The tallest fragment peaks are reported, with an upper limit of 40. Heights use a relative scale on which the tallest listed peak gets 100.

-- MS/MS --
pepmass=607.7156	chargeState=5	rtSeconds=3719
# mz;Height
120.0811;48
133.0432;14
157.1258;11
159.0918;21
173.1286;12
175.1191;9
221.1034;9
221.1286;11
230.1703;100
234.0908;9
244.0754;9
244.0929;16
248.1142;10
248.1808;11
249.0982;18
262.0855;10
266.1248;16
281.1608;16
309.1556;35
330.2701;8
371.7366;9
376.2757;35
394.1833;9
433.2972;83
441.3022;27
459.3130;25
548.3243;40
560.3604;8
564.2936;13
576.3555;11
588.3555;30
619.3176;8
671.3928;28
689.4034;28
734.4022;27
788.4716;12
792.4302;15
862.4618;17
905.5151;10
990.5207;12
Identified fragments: y1 +K[TMT6plex] 376.2757, y2 +G 433.2972, y3 +D 548.3243, y4 +W 734.4022, y5 +Q 862.4618, y6 +Q 990.5207, y7++ +H 564.2936, b2 +K[TMT6plex]T 459.3130, b3 +E 588.3555, b4 +T 689.4034, b5 +V 788.4716, y8-H2O++ 619.3176, b2-H2O 441.3022, b4-H2O 671.3928, a1 330.2701, a3 560.3604, int(C[Carbamidomethyl]T-CO) 234.0908, int(C[Carbamidomethyl]T-H2O) 244.0754, int(QD) 244.0929, int(C[Carbamidomethyl]T) 262.0855, int(QH) 266.1248, int(QHQ) 394.1833, imm F 120.0811, imm C(cam) 133.0432, imm W 159.0918, cleaved tag 230.1703
Suggested sequence: K[TMT6plex]TETVC[Carbamidomethyl]TFQDGALVQHQQWDGK[TMT6plex]
Match probability: 0.95
Not ruled out: none in contention
Modifications: a TMT 6/10/11-plex tag on K1, carbamidomethylation on C6 and a TMT 6/10/11-plex tag on K22 | Calculated mass: 3033.5384 Da | Error: +1.1 ppm | Share of listed intensity explained: 78% | Cleavages seen: 11 of 21 | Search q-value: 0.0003 | Measured neutral mass: 3033.542 Da | Order not fixed by the main ion series: K1-T2, C6-Q15

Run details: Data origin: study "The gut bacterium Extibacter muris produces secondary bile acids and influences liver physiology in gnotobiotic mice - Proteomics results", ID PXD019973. The sample analysed here came from Mus musculus. Recorded for this sample: material: liver. Digestion protease: trypsin. The mass spectrometer used for acquisition was Q Exactive HF.